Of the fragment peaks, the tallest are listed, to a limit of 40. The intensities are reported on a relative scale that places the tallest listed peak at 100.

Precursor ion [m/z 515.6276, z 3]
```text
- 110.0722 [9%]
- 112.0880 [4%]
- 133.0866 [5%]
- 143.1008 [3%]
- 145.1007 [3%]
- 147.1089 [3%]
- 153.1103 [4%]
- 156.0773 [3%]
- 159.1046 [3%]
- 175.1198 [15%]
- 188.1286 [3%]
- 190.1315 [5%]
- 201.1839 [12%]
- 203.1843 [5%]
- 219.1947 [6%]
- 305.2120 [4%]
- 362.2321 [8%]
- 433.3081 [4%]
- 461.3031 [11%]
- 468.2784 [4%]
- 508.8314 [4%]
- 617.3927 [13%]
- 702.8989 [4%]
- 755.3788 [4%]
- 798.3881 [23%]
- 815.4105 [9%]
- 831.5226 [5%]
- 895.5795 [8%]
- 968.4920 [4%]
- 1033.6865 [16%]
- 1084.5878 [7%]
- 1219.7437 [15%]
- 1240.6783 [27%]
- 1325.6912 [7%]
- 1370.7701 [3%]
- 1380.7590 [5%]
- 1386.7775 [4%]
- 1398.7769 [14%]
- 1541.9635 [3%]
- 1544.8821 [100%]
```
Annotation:
y1	175.1198
y7	815.4105
y10	1084.5878
b1	362.2321
b2	461.3031
b4	617.3927
b11	1370.7701
y7-NH3	798.3881
y9-NH3	968.4920
a2	433.3081
prec	1544.8821
imm R-NH3	112.0880
cleaved tag	305.2120
Sequence: (itraq8)-GVVGLP(ox)GQRGER
Estimated confidence: 0.35
Also possible: anything else, probability 0.65
Precursor neutral mass: 1543.861 Da

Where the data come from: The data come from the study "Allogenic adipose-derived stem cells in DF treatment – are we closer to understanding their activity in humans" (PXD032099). The sample comes from Homo sapiens. Conditions of this sample: material: wound scraping; clinical group: neuropathic diabetic foot ulcer. Protease for the digest: trypsin. The instrument used was Q Exactive. Note that fragments of known charge are reported as if singly charged.